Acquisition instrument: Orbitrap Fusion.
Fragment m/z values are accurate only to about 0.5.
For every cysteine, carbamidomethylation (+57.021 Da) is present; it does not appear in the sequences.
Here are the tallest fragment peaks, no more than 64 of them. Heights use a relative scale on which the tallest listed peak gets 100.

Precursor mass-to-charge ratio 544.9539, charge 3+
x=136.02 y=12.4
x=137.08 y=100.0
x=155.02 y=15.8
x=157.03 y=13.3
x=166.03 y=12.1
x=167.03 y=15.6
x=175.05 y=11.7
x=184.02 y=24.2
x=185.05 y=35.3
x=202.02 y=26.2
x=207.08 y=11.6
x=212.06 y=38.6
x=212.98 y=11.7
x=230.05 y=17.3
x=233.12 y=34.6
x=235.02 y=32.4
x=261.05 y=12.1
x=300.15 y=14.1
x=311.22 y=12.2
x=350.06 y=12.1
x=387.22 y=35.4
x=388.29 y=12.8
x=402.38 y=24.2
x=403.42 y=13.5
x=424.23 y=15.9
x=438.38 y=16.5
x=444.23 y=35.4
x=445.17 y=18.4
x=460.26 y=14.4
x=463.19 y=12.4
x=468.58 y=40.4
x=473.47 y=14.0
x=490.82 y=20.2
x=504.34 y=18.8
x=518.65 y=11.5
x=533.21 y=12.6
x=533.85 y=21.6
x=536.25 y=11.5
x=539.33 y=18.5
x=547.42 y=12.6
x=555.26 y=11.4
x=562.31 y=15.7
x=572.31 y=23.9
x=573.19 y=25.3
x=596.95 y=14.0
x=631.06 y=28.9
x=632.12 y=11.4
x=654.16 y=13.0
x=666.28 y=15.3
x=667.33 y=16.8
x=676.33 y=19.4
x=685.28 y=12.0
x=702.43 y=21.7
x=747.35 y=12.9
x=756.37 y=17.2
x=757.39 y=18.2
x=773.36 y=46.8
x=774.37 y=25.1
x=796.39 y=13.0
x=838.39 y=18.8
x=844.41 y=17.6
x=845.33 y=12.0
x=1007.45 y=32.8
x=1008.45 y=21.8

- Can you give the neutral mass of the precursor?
  1631.840 Da, from (m/z − 1.00728) × 3.

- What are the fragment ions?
  155.02 → y1+
212.06 → y2+
311.22 → y3+
424.23 → y4+
676.33 → y6+
773.36 → y7+
387.22 → y7++
1007.45 → y9+
504.34 → y9++
572.31 → y10++
468.58 → y12+++
230.05 → b2+
137.08 → y1-H2O+
756.37 → y7-NH3+
202.02 → a2+
702.43 → y12++ or b12-H2O++
136.02 → Y immonium
774.37 → y7+ isotope
1008.45 → y9+ isotope

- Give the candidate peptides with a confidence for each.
  NDPYK[+8.0142]PHPHDLVGK[+8.0142], 99%

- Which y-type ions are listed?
  y1, y2, y3, y4, y6, y7, y9, y10 and y12.

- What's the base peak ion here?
  The ion y1-H2O+ accounts for m/z 137.08: the last residue (K), charge 1+ after loss of water.